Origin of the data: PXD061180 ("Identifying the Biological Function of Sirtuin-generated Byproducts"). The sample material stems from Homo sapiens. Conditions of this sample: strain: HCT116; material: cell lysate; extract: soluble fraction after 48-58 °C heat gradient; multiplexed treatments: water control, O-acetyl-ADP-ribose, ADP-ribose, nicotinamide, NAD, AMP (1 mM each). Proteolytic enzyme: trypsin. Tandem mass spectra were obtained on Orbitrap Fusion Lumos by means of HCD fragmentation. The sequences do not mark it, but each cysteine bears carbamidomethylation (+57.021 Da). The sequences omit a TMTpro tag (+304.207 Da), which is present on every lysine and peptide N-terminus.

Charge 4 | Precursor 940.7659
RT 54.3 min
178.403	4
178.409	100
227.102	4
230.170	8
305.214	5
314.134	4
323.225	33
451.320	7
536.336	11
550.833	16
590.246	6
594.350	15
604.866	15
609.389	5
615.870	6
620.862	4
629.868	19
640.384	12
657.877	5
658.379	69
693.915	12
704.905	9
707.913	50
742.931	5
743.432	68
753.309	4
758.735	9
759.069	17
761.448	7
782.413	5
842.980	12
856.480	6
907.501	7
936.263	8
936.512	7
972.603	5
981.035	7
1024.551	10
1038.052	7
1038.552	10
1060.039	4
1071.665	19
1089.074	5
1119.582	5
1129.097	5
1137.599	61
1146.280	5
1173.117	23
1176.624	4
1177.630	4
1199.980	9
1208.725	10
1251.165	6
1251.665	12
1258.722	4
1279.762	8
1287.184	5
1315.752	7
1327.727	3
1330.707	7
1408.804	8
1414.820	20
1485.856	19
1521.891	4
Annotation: no ion series assigned
Matches: unknown